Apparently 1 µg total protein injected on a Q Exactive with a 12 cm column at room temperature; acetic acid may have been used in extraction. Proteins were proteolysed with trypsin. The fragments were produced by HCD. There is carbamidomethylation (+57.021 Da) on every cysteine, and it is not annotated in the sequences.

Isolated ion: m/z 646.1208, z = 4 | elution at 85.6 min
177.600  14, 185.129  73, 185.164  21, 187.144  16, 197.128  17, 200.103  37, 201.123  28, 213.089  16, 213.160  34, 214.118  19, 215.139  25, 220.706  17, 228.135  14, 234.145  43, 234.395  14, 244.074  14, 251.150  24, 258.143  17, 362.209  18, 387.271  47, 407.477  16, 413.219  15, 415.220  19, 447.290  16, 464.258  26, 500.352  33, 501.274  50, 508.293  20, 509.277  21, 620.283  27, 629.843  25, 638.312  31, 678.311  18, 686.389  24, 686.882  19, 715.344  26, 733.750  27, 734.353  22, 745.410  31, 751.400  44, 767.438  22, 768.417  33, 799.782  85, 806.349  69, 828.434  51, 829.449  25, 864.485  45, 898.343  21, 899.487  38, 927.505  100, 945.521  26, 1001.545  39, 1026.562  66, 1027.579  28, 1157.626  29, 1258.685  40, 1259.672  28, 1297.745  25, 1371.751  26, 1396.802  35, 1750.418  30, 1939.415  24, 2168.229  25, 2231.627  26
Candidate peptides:
- AIAQFRPDLVVITGVHLLEFQSK (almost certain)
Modifications: none | Molecular formula: C120H193N31O32 | Calculated monoisotopic mass: 2580.4428 Da | Matched intensity: 33% | Bond coverage: 12 of 22 | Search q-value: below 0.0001 | Measured neutral mass: 2580.454 Da | Residues the ladder does not order: A1-I2, A3-D8, L9-V11, G14-V15, S22-K23
Peaks accounted for: 234.145 y(2), 362.209 y(3), 509.277 y(4), 638.312 y(5), 751.400 y(6), 864.485 y(7), 1001.545 y(8), 501.274 y(8)++, 1157.626 y(10), 1258.685 y(11), 629.843 y(11)++, 1371.751 y(12), 686.389 y(12)++, 799.782 y(21)+++, 185.129 b(2), 899.487 b(8), 258.143 internal TGV